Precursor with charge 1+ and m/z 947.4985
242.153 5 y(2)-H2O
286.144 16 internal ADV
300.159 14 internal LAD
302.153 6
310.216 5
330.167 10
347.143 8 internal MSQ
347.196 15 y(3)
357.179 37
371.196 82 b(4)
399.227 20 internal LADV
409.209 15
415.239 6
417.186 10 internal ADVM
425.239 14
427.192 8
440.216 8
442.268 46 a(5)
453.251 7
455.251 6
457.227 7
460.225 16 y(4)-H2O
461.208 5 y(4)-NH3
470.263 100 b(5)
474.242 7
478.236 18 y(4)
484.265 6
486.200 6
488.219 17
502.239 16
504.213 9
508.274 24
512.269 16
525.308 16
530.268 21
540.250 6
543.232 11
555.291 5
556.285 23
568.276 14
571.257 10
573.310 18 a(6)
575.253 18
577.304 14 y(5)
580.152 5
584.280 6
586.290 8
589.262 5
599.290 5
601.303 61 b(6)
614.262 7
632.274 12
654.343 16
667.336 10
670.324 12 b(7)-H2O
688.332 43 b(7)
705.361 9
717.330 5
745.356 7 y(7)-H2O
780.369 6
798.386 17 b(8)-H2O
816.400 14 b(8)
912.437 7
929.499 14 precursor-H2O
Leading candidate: ALADVMSQL
Confidence: more likely than not
Competing matches: LNELMSQI - less likely

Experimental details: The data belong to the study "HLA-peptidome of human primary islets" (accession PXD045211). This one is from Homo sapiens. Sample conditions: material: pancreatic islets; clinical group: non-diabetic donor; treatment: none (untreated); extract: HLA class I-bound peptides (W6/32 immunoprecipitation). A protease was not used on the sample before the peptides were measured. What were the spectra measured on? timsTOF SCP.